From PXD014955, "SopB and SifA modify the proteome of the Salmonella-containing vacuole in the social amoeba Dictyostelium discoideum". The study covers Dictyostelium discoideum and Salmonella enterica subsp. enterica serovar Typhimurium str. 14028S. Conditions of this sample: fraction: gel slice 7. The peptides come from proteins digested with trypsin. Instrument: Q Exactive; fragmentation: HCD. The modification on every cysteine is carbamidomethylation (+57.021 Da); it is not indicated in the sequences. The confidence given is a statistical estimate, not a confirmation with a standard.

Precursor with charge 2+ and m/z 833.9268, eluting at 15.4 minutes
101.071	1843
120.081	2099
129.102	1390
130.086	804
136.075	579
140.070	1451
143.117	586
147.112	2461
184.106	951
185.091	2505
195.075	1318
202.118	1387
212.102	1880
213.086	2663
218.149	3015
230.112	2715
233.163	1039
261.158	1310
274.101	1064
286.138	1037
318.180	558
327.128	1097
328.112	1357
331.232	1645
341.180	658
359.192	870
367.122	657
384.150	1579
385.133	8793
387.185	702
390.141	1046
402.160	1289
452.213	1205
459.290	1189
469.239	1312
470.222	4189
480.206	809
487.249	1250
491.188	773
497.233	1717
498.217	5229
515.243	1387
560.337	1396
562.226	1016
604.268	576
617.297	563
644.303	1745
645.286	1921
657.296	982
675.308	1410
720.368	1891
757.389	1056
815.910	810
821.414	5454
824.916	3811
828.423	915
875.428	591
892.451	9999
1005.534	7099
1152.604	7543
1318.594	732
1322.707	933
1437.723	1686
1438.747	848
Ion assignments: 147.112 y1+ +K, 218.149 y2+ +A, 331.232 y3+ +I, 459.290 y4+ +Q, 560.337 y5+ +T, 720.368 y6+ +C, 821.414 y7+ +T, 892.451 y8+ +A, 1005.534 y9+ +L, 1152.604 y10+ +F, 1322.707 y12+ +GL, 1437.723 y13+ +D, 230.112 b2+ +QT, 402.160 b4+ +DG, 515.243 b5+ +L, 129.102 y1-H2O+, 130.086 y1-NH3+, 875.428 y8-NH3+, 212.102 b2-H2O+, 213.086 b2-NH3+, 327.128 b3-H2O+, 328.112 b3-NH3+, 384.150 b4-H2O+, 385.133 b4-NH3+, 497.233 b5-H2O+, 498.217 b5-NH3+, 644.303 b6-H2O+, 645.286 b6-NH3+, 757.389 b7-H2O+, 828.423 b8-H2O+, 1318.594 b12-H2O+, 101.071 a1+, 202.118 a2+, 487.249 a5+, 824.916 prec-H2O++, 233.163 internal LF-CO, 261.158 internal LF, 274.101 internal TDG, 286.138 internal DGL, 318.180 internal GLF, 387.185 internal TDGL, 390.141 internal CTQ, 491.188 internal TCTQ, 120.081 imm(F)
Proposed peptide: QTDGLFLATCTQIAK, probability 0.99
Bonds covered: 13 of 14 | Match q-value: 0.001 | Observed mass: 1665.839 Da | Residues the ladder does not order: Q1-T2